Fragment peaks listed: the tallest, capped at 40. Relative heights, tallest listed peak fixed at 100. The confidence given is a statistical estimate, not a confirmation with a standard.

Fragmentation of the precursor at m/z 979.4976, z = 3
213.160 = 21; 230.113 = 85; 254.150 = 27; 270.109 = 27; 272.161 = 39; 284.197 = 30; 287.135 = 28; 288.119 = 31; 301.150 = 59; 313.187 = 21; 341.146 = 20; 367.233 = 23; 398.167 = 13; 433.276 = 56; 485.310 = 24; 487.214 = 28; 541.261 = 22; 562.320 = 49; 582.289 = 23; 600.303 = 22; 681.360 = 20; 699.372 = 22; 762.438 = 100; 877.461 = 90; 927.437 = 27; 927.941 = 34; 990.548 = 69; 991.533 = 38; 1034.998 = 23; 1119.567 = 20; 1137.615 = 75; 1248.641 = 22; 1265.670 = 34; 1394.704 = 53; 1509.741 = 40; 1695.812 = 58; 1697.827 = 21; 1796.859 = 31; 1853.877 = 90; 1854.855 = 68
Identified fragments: 433.276 y4; 562.320 y5 +E; 762.438 y7 +SL; 877.461 y8 +D; 990.548 y9 +I; 1137.615 y10 +F; 1265.670 y11 +Q; 1394.704 y12 +E; 1509.741 y13 +D; 1695.812 y15 +GE; 1796.859 y16 +T; 1853.877 y17 +G; 927.437 y17++; 1119.567 y21++; 288.119 b3 +GET; 487.214 b5 +QA; 600.303 b6 +L; 699.372 b7 +V; 1248.641 y11-NH3; 270.109 b3-H2O; 398.167 b4-H2O; 582.289 b6-H2O; 681.360 b7-H2O; 213.160 int LV; 230.113 int TQ; 254.150 int VAT-H2O; 272.161 int VAT; 284.197 int ALV; 301.150 int TQA; 313.187 int QAL; 927.941 y17++ isotope
Peptide matches:
* GETQALVVATLGTGEDEQFIDSLEGTKK - 0.99
Chemical formula: C126H206N32O48; Theoretical neutral mass: 2935.4662 Da; Matched intensity: 83%; Bonds covered: 16 of 27; Residues the ladder does not order: G1-T3, Q4-A5, V8-L11, G14-E15, S22-L23, G25-K28

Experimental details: The sample is from Hyphomicrobium sp. MC8b. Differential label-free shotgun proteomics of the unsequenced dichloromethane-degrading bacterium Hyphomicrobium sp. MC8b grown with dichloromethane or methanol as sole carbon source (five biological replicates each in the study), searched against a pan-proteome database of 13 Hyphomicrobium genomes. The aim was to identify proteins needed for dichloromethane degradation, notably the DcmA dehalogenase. Sample details: strain: MC8b; material: cells; medium: mineral minimal medium; time: exponential phase; genome: PRJEB40967. Digestion protease: trypsin. Acquisition instrument: Q Exactive HF.